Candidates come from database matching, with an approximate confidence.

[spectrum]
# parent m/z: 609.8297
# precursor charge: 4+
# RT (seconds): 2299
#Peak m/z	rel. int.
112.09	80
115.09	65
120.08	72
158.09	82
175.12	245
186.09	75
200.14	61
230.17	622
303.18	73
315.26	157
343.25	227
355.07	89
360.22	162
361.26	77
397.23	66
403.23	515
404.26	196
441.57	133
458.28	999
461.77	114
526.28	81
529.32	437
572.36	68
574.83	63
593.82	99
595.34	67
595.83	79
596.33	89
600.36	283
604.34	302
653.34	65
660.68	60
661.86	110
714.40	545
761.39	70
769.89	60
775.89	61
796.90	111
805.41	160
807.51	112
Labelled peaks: 175.12 [y1 +R]; 303.18 [y3 +AG]; 807.51 [y5 +K(tmt)F]; 404.26 [y5++]; 461.77 [y6++ +D]; 360.22 [y7+++ +R]; 604.34 [y8++ +E]; 403.23 [y8+++]; 661.86 [y9++ +D]; 441.57 [y9+++]; 769.89 [y11++ +TD]; 805.41 [y12++ +A]; 343.25 [b1 +(tmt)-I]; 458.28 [b2 +N(deam)]; 529.32 [b3 +A]; 600.36 [b4 +A]; 714.40 [b5 +N]; 158.09 [y1-NH3]; 595.34 [y8-H2O++]; 595.83 [y8-NH3++]; 653.34 [y9-NH3++]; 796.90 [y12-NH3++]; 315.26 [a1]; 572.36 [a4]; 186.09 [internal AN]; 112.09 [immonium R-NH3]; 120.08 [immonium F]; 230.17 [whole tag]; 596.33 [y8-NH3++ M+1]
Peptide: (tmt)-IN(deam)AANIATDDERDK(tmt)FAGR
Confidence: near certain
Elemental formula: C98[13C]8H172N28[15N]2O35; Share of listed intensity explained: 89%; Bond coverage: 14 of 17; Precursor neutral mass: 2435.290 Da

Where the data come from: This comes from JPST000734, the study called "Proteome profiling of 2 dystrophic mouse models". Species: Mus musculus. Proteins were digested with trypsin. Precursors were fragmented using HCD; instrument: Q Exactive.